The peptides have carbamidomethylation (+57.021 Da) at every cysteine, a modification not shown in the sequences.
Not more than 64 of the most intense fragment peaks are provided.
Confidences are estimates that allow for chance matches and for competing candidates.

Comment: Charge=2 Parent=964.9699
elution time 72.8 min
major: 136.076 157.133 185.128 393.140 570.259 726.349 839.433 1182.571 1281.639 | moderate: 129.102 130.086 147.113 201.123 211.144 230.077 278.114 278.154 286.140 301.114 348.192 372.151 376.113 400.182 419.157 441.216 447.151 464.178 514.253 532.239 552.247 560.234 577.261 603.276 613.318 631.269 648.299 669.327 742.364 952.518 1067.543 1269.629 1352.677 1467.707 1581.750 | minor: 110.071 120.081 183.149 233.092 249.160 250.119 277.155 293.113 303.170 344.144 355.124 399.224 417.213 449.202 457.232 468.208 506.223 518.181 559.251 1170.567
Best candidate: ALYNDAVDDILGVEYMK (0.99)
Chemical formula: C86H133N19O29S; Calculated mass: 1927.9237 Da; Explained intensity: 85%; Bond coverage: 15 of 16; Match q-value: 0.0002; Precursor neutral mass: 1927.925 Da; Order taken from the database: A1-L2
Peak labels: y1-H2O at 129.10, y1-NH3 at 130.09, imm Y at 136.08, y1 at 147.11, a2 at 157.13, b2 at 185.13, internal-ND at 230.08, internal-LY-CO at 249.16, internal-YN-CO at 250.12, internal-LY at 277.16, internal-YN at 278.11, y2 at 278.15, internal-DAV at 286.14, internal-EY at 293.11, internal-NDA at 301.11, internal-DDI at 344.14, b3 at 348.19, internal-YND at 393.14, internal-DILG at 399.22, internal-NDAV at 400.18, y3 at 441.22, internal-GVEY at 449.20, internal-DDIL at 457.23, internal-YNDA at 464.18, internal-LYND at 506.22, y4-H2O at 552.25, b5-H2O at 559.25, b5-NH3 at 560.23, y4 at 570.26, b5 at 577.26, b6-NH3 at 631.27, b6 at 648.30, y5 at 669.33, y6 at 726.35, y7 at 839.43, y8 at 952.52, y9 at 1067.54, y10 at 1182.57, y11 at 1281.64, y12 at 1352.68, y13 at 1467.71, y14 at 1581.75

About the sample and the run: The sample was digested using trypsin. Tandem mass spectra were obtained on Orbitrap Exploris 480 by means of HCD fragmentation.